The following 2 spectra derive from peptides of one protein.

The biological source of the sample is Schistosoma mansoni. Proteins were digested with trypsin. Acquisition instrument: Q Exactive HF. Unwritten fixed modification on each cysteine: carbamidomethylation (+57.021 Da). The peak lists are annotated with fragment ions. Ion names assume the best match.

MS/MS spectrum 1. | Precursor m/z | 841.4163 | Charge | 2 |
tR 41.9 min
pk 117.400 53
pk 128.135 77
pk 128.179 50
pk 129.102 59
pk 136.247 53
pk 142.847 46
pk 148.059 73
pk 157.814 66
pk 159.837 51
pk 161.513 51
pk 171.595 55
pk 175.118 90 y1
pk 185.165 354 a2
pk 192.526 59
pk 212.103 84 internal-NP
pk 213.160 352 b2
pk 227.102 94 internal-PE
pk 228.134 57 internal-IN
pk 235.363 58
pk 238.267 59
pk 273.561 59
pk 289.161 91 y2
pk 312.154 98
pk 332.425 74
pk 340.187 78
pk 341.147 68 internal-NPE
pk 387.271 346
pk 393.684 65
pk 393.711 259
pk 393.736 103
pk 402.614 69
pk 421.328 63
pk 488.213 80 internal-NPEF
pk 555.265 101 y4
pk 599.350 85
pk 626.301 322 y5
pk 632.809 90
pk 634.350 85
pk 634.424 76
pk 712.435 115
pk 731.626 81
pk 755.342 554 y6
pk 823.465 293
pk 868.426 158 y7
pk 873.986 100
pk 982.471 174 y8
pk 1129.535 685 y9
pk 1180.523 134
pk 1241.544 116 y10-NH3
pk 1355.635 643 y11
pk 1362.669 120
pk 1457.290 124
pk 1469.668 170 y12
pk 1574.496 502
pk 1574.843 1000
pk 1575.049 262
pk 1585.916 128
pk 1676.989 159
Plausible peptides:
1. VINPEFNIEAHENR 0.99

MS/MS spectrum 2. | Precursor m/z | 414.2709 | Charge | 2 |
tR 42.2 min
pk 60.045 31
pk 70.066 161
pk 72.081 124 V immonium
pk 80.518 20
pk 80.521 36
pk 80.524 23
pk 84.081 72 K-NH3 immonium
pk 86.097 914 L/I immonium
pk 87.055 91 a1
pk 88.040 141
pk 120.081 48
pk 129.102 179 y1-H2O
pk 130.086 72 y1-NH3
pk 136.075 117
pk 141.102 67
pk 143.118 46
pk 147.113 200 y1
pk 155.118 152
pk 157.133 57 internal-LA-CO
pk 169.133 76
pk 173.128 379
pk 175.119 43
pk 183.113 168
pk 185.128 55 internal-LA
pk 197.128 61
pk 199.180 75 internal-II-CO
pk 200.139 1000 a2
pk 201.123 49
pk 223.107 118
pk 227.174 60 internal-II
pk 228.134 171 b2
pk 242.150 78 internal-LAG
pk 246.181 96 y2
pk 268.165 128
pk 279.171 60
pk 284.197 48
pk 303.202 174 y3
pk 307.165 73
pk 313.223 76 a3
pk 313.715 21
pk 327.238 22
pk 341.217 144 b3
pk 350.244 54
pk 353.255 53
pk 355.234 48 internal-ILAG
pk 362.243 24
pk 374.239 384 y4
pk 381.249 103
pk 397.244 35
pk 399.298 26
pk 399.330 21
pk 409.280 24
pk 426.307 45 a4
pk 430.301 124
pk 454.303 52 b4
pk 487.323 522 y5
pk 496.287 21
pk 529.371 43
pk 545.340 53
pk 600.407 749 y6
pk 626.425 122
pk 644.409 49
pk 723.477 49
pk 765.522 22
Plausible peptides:
1. NIILAGVK 0.99
Probably co-isolated: SIPVALVK [z=2] - b2 201.12, b4 397.24, y4 430.30, y5 529.37, y6 626.43

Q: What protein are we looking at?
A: E1 ubiquitin-activating enzyme (A0A3Q0KRK3).

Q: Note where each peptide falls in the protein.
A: NIILAGVK (84-91), VINPEFNIEAHENR (537-550).

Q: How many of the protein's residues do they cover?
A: 22 of 1057 residues (2%).